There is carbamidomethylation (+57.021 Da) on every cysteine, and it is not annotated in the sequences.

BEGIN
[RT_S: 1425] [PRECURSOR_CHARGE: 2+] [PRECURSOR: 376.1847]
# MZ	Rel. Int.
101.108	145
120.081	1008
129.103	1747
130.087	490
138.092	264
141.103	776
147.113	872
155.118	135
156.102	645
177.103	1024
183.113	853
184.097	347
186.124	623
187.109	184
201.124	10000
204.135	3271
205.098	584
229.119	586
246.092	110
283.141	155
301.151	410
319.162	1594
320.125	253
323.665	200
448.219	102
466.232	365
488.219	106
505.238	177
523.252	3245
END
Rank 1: DLGFDGK
Est. probability: 0.99
Modified residues: none
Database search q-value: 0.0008
Matched peaks: 147.113 (y1); 204.135 (y2); 319.162 (y3); 466.232 (y4); 523.252 (y5); 229.119 (b2); 129.103 (y1-H2O); 130.087 (y1-NH3); 186.124 (y2-H2O); 187.109 (y2-NH3); 301.151 (y3-H2O); 448.219 (y4-H2O); 505.238 (y5-H2O); 201.124 (a2); 177.103 (GF-CO internal); 205.098 (GF internal); 320.125 (GFD internal); 101.108 (immonium K); 120.081 (immonium F)

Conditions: Protease used: trypsin. Acquisition details: instrument Q Exactive HF, fragmentation HCD.